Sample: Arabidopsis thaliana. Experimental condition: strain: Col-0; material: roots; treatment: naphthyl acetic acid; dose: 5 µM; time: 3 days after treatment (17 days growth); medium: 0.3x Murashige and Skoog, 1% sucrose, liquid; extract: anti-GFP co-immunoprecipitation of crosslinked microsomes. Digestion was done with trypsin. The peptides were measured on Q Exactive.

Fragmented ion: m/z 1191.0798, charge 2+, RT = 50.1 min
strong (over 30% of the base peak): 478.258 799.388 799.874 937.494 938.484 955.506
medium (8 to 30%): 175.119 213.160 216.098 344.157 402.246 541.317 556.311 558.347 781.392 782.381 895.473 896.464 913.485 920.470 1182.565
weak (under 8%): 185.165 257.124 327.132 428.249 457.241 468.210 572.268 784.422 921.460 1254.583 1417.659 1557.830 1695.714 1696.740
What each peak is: y1 at 175.119, y3 at 402.246, y4 at 558.347, y8 at 955.506, b2 at 213.160, b4 at 428.249, b5 at 556.311, b7 at 784.422, y4-NH3 at 541.317, y8-H2O at 937.494, y8-NH3 at 938.484, y11-NH3 at 1254.583, a2 at 185.165, prec-NH3++ at 1182.565, SQ internal at 216.098, QQ internal at 257.124, YY internal at 327.132, SQQ internal at 344.157, LSQQ internal at 457.241
Call: VLSQQIDYYSNDPNADRINR
Certainty: 0.90
Modified residues: none | Chemical formula: C101H157N31O36 | Precursor error: +1.8 ppm | Backbone bonds with an ion: 8 of 19 | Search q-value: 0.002 | From protein: Vesicle-associated membrane protein 711 (VAMP711, O49377) | Species: Arabidopsis thaliana | Measured neutral mass: 2380.145 Da | Residues the ladder does not order: V1-L2, S3-Q4, I6-D7, Y8-D12, P13-D16, I18-N19